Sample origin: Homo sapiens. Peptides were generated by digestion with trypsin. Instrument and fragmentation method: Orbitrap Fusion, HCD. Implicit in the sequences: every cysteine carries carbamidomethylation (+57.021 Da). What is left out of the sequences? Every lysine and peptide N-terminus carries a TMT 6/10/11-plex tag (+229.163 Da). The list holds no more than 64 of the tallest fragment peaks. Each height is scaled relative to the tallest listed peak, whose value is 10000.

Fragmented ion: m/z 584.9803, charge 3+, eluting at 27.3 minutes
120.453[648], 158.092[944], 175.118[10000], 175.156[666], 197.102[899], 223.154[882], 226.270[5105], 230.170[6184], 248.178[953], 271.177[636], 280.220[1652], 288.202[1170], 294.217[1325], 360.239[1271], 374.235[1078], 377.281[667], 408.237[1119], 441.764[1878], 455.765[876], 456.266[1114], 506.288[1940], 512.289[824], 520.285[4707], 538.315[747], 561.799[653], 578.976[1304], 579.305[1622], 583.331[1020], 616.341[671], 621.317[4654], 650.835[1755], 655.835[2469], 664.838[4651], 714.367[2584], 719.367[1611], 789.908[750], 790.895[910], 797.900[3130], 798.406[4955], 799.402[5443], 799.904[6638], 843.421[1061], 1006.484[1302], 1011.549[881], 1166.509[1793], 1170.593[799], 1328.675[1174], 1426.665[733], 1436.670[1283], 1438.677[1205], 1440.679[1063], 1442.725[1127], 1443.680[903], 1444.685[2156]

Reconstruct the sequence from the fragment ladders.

With m/z 584.9803 and charge 3+, the precursor has a neutral mass of 1751.919 Da.

Starting from water plus a proton (19.018), the y series reads from the C-terminus:
y1 175.118: +156.100 = R
y2 288.202: +113.084 = L/I
y4 512.289: +224.087 = a gap (could be H + S, in either order)
y5 583.331: +71.042 = A
y6 714.367: +131.036 = M
y7 843.421: +129.054 = E
y8 1006.484: +163.063 = Y
y9 1166.509: +160.025 = C(+57.02)
Going from the last y ion to the whole peptide (MH+): 586.42 = K(+229.16) with the terminal +229.16

b series from the N-terminal end, starting value H+ (1.007):
b? 1170.593: +1169.586 = residues not identified by this step
b? 1328.675: +158.082 = a gap (could be A + S, or G + T, in either order)
Spacing between the final b ion and MH+ minus water: 406.24 = residues not identified by this step

Between the cleavages of b 1328.675 and y 512.289, by the precursor mass: 87.03 = S
Between the cleavages of b 1328.675 and y 288.202, by the precursor mass: 137.06 = H

Peptide matched to the spectrum: KCYEMASHLR, computed mass 1751.922 Da. The ladders do not distinguish L from I.

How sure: 0.99
Ions assigned: 158.092 is y(1)-NH3, 175.118 is y(1), 230.170 is cleaved tag, 271.177 is y(2)-NH3, 288.202 is y(2), 294.217 is b(1)++, 374.235 is b(2)++, 408.237 is y(3)-NH3, 455.765 is b(3)++, 512.289 is y(4), 520.285 is b(4)++, 578.976 is precursor-H2O+++, 579.305 is precursor-NH3+++, 583.331 is y(5), 621.317 is b(6)++, 655.835 is b(7)-H2O++, 664.838 is b(7)++, 714.367 is y(6), 789.908 is b(9)++, 843.421 is y(7), 1006.484 is y(8), 1166.509 is y(9), 1170.593 is b(5), 1328.675 is b(7)